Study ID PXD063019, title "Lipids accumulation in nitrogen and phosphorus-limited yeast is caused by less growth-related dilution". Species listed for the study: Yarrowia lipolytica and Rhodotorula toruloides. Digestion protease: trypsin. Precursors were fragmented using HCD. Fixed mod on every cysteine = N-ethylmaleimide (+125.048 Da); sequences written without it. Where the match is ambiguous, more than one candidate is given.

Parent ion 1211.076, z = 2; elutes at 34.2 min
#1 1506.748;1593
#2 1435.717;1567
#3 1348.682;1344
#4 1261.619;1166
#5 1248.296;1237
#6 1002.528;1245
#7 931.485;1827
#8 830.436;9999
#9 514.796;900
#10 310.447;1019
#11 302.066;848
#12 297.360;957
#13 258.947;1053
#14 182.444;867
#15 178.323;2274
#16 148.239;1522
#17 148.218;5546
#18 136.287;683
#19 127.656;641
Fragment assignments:
y8: 830.436
y9 +T: 931.485
y10 +A: 1002.528
y13 +STA: 1261.619
y14 +S: 1348.682
y15 +S: 1435.717
y16 +A: 1506.748
First choice: STGQAGVEGQASSSTAATPPSSSSIR [0.90]
Modified residues: none
Calculated monoisotopic mass: 2420.1415 Da
Cleavages seen: 7 of 25
Residues whose order the peaks leave open: S1-Q10, S14-A16, P19-R26